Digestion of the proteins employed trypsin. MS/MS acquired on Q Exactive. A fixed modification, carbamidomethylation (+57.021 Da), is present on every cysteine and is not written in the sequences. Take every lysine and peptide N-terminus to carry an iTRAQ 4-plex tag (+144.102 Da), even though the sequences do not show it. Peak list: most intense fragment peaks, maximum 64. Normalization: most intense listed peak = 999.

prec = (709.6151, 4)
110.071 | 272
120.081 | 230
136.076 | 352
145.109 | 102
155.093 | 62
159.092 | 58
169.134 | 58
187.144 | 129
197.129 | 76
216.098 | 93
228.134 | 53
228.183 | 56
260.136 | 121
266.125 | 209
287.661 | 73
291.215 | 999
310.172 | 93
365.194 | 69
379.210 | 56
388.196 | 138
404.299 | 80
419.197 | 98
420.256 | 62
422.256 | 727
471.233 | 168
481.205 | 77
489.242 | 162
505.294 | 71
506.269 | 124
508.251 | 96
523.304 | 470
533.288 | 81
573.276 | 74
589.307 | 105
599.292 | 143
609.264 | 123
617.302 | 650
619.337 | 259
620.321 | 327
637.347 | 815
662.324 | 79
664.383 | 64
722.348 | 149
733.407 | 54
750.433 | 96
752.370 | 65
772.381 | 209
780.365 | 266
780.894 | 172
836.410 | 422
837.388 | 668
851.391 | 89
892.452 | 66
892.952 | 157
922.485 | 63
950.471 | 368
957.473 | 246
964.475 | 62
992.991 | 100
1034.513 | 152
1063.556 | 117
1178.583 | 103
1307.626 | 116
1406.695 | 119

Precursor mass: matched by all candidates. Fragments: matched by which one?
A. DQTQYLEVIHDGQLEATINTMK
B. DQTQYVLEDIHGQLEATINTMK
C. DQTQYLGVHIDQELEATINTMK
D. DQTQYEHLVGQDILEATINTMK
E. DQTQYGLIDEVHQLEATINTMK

Final answer: E, DQTQYGLIDEVHQLEATINTMK.

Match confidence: 99%
Explained peaks: 291.215: y1, 422.256: y2, 523.304: y3, 637.347: y4, 750.433: y5, 260.136: b1, 388.196: b2, 489.242: b3, 617.302: b4, 780.365: b5, 837.388: b6, 950.471: b7, 1063.556: b8, 1178.583: b9, 1307.626: b10, 1406.695: b11, 772.381: b12^2, 836.410: b13^2, 892.952: b14^2, 957.473: b15^2, 992.991: b16^2, 505.294: y3-H2O, 619.337: y4-H2O, 620.321: y4-NH3, 310.172: y4-H2O^2, 733.407: y5-NH3, 471.233: b3-H2O, 599.292: b4-H2O, 589.307: a4, 752.370: a5, 216.098: int(NT), 228.134: int(IN), 266.125: int(HQ), 365.194: int(VHQ), 379.210: int(HQL), 481.205: int(DEVH), 508.251: int(HQLE), 110.071: Imm-H, 136.076: Imm-Y, 145.109: cleaved tag